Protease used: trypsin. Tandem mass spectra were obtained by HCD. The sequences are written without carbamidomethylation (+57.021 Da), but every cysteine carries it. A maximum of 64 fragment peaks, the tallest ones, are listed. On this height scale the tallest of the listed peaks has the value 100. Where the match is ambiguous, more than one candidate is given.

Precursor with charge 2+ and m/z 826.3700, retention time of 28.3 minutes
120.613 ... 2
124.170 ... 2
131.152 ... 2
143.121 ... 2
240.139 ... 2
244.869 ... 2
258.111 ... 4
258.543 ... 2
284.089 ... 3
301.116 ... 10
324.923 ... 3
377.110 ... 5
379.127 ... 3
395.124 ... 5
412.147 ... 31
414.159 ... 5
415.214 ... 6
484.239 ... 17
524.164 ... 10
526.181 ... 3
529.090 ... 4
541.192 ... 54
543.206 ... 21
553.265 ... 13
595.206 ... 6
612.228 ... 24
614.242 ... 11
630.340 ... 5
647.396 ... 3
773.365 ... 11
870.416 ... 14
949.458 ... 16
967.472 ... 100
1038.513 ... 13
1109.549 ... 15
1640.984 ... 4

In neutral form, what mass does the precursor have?
With 1.00728 as the proton mass, (m/z − 1.00728) × 2 = 1650.725 Da.

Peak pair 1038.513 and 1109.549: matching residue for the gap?
Subtraction gives 71.036, which matches the residue mass of alanine (A) (71.037).

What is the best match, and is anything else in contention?
[Acetyl]-DQQEAAPPGSVDHMK, 90%

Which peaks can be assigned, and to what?
258.111 [a(2)], 414.159 [b(3)], 415.214 [y(3)], 484.239 [y(9)^2], 526.181 [b(4)-NH3], 543.206 [b(4)], 553.265 [int(PPGSVD)], 614.242 [b(5)], 773.365 [y(7)], 870.416 [y(8)], 949.458 [y(9)-H2O], 967.472 [y(9)], 1038.513 [y(10)], 1109.549 [y(11)]

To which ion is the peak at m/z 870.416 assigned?
The peak at m/z 870.416 is y(8): the last 8 residues (PGSVDHMK), charge 1+.

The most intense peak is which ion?
The peak at m/z 967.472 is assigned to y(9), which represents the last 9 residues (PPGSVDHMK), charge 1+.